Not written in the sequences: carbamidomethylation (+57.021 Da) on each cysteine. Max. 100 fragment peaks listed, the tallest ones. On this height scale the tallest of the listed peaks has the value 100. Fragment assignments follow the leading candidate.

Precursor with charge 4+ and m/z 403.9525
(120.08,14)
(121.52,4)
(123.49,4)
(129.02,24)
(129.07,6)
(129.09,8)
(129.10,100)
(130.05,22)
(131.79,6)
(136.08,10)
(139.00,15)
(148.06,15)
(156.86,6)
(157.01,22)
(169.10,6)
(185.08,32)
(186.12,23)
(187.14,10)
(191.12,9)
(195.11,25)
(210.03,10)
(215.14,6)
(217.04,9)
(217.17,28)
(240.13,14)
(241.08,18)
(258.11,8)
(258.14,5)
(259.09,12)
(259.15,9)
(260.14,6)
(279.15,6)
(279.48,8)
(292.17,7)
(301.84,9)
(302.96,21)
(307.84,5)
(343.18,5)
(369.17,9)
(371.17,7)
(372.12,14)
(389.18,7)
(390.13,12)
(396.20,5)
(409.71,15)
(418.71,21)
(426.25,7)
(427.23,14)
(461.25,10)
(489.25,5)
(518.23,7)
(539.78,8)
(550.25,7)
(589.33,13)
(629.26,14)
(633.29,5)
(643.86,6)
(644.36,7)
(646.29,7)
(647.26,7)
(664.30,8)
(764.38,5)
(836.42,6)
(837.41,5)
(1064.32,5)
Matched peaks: 186.12 (b2+), 130.05 (y1-H2O+), 418.71 (b7++), 148.06 (y1+), 409.71 (b7-H2O++), 390.13 (y3-NH3+), 259.09 (y2-NH3+), 136.08 (Imm-Y), 539.78 (b9++), 258.11 (y2-H2O+), 664.30 (y5+), 371.17 (EKM-H2O internal), 389.18 (EKM internal), 646.29 (y5-H2O+), 647.26 (y5-NH3+), 518.23 (y4-NH3+), 169.10 (b2-NH3+), 836.42 (b7+), 489.25 (b12+++)
Assignment: GKYKEETIEKMQE
How sure: good, 90%
Modified residues: none; Theoretical neutral mass: 1611.7814 Da; Bond coverage: 5 of 12; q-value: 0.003; From protein: Large ribosomal subunit protein uL24 (RPL26, P61254); Protein positions: 133-145; Protein's organism: Homo sapiens; Measured neutral mass: 1611.781 Da

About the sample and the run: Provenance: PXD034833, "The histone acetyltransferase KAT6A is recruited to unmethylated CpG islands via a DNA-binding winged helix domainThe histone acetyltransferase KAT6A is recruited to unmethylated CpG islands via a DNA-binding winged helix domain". Sample source (organism): Homo sapiens. Conditions of this sample: strain: HEK293; material: cells; extract: FLAG immunoprecipitation. Enzymatic digestion was performed using trypsin. Instrument: Q Exactive HF, HCD.